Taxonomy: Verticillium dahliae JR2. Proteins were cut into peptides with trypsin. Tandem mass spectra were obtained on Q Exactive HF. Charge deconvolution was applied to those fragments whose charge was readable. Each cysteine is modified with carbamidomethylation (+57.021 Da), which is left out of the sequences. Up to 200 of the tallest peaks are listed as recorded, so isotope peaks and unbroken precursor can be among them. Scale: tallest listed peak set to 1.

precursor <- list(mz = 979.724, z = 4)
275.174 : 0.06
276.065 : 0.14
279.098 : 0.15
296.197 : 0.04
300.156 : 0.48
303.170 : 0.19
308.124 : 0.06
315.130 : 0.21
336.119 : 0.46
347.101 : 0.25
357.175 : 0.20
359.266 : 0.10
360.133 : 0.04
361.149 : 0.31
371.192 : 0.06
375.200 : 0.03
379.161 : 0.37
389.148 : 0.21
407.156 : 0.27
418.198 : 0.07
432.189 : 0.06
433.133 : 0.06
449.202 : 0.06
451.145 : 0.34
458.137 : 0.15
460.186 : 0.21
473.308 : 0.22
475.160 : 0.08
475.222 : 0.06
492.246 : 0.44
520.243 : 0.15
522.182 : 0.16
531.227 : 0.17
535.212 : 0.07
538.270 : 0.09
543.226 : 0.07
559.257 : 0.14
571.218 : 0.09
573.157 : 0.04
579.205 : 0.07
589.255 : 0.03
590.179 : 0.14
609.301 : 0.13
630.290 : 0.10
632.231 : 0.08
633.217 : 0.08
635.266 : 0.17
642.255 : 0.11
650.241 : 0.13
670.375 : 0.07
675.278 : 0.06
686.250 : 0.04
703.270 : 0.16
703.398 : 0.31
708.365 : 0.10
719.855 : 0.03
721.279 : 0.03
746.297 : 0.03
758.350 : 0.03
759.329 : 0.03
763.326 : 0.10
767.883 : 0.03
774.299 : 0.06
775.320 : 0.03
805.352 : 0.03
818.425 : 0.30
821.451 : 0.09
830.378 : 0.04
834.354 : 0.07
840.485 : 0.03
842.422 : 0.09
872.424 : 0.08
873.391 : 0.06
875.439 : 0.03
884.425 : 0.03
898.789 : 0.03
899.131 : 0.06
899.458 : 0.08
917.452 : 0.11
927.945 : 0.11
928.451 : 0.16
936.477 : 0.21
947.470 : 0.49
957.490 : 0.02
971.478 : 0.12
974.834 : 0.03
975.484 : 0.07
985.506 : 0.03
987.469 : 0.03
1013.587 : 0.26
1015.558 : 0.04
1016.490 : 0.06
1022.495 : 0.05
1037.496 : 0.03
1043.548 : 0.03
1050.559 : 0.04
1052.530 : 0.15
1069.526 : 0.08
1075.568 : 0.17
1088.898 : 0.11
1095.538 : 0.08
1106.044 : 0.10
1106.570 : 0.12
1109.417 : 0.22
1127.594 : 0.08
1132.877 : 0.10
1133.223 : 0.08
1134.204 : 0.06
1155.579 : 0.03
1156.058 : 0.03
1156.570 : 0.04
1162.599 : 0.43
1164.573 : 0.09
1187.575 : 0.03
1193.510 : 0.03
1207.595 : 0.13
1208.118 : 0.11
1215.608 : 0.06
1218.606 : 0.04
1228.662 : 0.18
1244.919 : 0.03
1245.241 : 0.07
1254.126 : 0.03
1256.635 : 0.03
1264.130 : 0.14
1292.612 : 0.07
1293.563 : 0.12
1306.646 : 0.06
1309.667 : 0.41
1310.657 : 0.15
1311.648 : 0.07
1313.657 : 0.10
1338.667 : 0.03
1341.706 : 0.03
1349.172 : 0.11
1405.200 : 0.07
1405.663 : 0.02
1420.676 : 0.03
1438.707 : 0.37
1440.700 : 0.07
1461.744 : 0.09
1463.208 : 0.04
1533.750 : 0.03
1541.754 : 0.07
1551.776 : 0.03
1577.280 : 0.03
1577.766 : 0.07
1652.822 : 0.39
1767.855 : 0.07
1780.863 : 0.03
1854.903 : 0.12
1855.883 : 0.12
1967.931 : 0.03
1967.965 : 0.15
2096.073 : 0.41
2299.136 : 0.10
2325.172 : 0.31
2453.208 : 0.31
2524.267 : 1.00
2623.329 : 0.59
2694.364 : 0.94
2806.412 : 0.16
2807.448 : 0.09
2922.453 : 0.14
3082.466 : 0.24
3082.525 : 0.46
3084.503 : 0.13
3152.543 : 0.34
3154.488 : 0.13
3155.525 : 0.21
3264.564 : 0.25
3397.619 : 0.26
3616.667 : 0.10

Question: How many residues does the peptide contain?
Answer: The peptide has 35 residues.

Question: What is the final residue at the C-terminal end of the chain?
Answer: K = lysine.

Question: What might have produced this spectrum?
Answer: IADGYDQACDIAVAELDKISDTIEFSKEDTENLVK
Conf.: high

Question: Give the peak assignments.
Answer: int(CD) 276.065 | int(YD) 279.098 | b3 300.156 | int(DQA) 315.130 | int(DGY) 336.119 | int(ACD) 347.101 | b4 357.175 | y3 359.266 | int(QAC) 360.133 | int(AVAE) 371.192 | int(CDI) 389.148 | int(YDQ) 407.156 | int(DGYD) 451.145 | int(ACDI) 460.186 | y4 473.308 | int(DQAC) 475.160 | a5 492.246 | b5 520.243 | b6 635.266 | y6 703.398 | y12 2+ 719.855 | b7-NH3 746.297 | b7 763.326 | y13-NH3 2+ 767.883 | y7 818.425 | b8 834.354 | y15-H2O 2+ 875.439 | y15 2+ 884.425 | y24 3+ 898.789 | y24 3+ 13C 899.131 | y24 3+ 13C2 899.458 | y16 2+ 927.945 | y16 2+ 13C 928.451 | y25 3+ 936.477 | y8 947.470 | y26 3+ 974.834 | parent-NH3 4+ 975.484 | b19-H2O 2+ 1022.495 | y9 1075.568 | y19 2+ 1106.044 | b10 1109.417 | y30 3+ 1132.877 | y10 1162.599 | y21-NH3 2+ 1218.606 | y22-NH3 2+ 1254.126 | y11-NH3 1292.612 | b12 1293.563 | y11 1309.667 | y24-H2O 2+ 1338.667 | y12-H2O 1420.676 | y12 1438.707 | y26 2+ 1461.744 | y13-H2O 1533.750 | y27 2+ 1541.754 | y13 1551.776 | y28 2+ 1577.280 | y14 1652.822 | y15 1767.855 | y16 1854.903 | y17 1967.965 | y18 2096.073 | y21 2453.208 | y22 2524.267 | y23 2623.329 | y24 2694.364 | y26 2922.453 | y27 3082.525 | y29-NH3 3264.564 | y32 3616.667

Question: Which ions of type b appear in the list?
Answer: b3, b4, b5, b6, b7, b8, b10 and b12.